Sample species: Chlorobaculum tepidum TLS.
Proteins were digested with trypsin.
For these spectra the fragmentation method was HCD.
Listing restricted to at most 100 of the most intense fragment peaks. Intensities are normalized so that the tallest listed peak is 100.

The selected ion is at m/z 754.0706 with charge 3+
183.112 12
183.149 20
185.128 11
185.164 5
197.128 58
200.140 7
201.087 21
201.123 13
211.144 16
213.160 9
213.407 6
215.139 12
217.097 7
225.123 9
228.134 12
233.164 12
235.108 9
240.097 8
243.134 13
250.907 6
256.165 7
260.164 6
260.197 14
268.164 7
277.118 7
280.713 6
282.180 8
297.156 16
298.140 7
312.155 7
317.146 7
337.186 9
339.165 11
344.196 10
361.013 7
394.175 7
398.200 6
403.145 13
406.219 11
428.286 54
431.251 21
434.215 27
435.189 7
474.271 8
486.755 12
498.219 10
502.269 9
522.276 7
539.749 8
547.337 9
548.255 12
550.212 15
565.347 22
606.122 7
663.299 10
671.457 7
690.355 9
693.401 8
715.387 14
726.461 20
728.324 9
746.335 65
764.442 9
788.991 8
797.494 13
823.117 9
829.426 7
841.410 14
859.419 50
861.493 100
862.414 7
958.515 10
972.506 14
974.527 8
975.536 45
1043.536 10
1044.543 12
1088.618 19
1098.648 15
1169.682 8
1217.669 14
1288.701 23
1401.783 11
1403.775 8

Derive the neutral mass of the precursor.
Neutral mass = 3 × (m/z − 1.00728) = 2259.190 Da.

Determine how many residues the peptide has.
Residues: 21.

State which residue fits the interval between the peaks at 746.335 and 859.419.
It works out to 113.084, which fits leucine or isoleucine (L/I) (residue mass 113.084).

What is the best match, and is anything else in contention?
PVFSAEDILAELNPAQHPALK (0.99)

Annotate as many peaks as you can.
LA internal at 185.128, b2 at 197.128, LN-28 internal at 200.140, AE internal at 201.087, EL-28 internal at 215.139, FS-18 internal at 217.097, EL-18 internal at 225.123, LN internal at 228.134, FS internal at 235.108, EL internal at 243.134, y2 at 260.197, PAL internal at 282.180, PAQ internal at 297.156, b3 at 344.196, SAED internal at 403.145, y4 at 428.286, y8(2+) at 431.251, PAQH internal at 434.215, FSAE internal at 435.189, a5 at 474.271, b5 at 502.269, y5 at 565.347, y6 at 693.401, b7-18 at 728.324, b7 at 746.335, y7 at 764.442, b8-18 at 841.410, b8 at 859.419, y8 at 861.493, y9-17 at 958.515, b9 at 972.506, y9 at 975.536, b10 at 1043.536, b10 isotope at 1044.543, y10 at 1088.618, y11 at 1217.669, y12 at 1288.701, y13 at 1401.783

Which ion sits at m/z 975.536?
mz=975.536; ion=y9; description=the last 9 residues (NPAQHPALK), charge 1+